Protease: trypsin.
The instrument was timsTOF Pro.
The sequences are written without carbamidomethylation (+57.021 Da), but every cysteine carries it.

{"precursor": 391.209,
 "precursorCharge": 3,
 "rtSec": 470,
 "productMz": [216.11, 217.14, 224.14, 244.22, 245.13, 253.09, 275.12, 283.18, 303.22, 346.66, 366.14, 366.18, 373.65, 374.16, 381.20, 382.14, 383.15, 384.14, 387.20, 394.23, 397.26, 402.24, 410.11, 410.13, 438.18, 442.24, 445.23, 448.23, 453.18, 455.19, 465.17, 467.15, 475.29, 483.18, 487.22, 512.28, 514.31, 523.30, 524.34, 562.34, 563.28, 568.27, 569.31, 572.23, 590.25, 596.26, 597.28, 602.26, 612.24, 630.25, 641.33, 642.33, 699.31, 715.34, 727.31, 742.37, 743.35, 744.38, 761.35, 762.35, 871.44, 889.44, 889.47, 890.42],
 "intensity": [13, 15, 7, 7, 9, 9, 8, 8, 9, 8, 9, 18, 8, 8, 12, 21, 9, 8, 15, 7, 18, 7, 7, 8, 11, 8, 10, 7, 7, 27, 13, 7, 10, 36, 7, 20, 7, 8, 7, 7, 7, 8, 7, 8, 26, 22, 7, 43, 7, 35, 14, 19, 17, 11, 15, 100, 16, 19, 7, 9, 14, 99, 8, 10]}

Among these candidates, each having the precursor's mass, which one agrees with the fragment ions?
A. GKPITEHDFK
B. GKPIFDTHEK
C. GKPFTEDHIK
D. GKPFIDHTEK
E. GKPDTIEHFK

C fits best. How many b and y ions match? 3 for A, 3 for B, 7 for C, 4 for D and 3 for E.

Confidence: 0.99
Fragment ions: y3 +HIK = 397.26, y4 +D = 512.28, y5 +E = 641.33, y6 +T = 742.37, y7 +F = 889.44, y7^2 = 445.23, b3 +GKP = 283.18, b6-H2O = 642.33, int DHI = 366.18, int EDH = 382.14, int TEDH = 483.18, int PFTED = 590.25, int PFTEDH = 727.31